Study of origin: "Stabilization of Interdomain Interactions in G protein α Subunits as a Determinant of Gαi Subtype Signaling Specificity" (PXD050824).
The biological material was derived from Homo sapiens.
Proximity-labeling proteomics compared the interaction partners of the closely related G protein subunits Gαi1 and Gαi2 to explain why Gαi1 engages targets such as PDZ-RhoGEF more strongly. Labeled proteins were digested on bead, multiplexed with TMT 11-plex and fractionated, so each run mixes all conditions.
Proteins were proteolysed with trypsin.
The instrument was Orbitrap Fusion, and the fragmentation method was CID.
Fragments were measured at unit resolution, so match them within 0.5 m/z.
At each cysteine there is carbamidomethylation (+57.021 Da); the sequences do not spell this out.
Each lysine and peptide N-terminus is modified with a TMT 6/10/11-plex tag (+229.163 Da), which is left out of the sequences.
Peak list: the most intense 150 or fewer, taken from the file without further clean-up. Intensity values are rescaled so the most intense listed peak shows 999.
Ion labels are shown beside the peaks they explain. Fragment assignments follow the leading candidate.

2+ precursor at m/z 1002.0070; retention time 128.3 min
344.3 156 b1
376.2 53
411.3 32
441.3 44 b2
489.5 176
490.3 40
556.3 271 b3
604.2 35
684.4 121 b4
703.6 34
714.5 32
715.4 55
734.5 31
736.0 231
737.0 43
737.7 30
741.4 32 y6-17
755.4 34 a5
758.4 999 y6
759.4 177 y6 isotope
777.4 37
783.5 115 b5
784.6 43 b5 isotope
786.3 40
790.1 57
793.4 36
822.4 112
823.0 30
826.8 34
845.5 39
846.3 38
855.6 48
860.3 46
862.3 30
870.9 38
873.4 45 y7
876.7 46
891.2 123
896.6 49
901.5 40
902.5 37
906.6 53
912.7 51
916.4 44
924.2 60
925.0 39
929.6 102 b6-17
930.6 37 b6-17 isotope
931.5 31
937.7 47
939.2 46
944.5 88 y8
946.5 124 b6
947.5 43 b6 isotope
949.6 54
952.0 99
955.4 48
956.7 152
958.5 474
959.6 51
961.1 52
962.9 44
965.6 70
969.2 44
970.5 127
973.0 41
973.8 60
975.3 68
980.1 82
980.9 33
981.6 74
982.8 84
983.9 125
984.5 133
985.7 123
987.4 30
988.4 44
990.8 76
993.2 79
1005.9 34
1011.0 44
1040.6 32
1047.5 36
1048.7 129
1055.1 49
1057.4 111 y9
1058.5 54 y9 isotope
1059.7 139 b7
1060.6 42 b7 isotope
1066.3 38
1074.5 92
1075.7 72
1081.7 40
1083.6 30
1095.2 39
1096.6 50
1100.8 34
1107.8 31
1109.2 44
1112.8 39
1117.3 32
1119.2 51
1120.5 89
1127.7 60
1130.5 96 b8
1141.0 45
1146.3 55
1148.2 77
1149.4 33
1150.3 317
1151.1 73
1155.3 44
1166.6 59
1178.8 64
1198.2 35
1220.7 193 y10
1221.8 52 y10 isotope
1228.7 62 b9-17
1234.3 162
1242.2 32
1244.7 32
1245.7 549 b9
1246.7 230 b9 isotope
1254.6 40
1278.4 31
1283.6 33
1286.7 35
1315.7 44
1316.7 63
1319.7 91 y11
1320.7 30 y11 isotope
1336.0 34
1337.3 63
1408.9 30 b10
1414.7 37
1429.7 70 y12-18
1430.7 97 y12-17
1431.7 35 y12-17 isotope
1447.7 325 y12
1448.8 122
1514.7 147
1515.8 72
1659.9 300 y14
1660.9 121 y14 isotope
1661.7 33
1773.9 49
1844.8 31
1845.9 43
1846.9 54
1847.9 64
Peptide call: NPDQVYLADYGLSYR
Estimated confidence: confident, 99%
Modified residues: only the fixed ones
Chemical formula: C88[13C]4H136N21[15N]O28
Backbone bonds with an ion: 10 of 14
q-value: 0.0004
From protein: Serine/threonine-protein kinase VRK2 (VRK2, Q86Y07)
Protein's organism: Homo sapiens
Observed mass: 2001.999 Da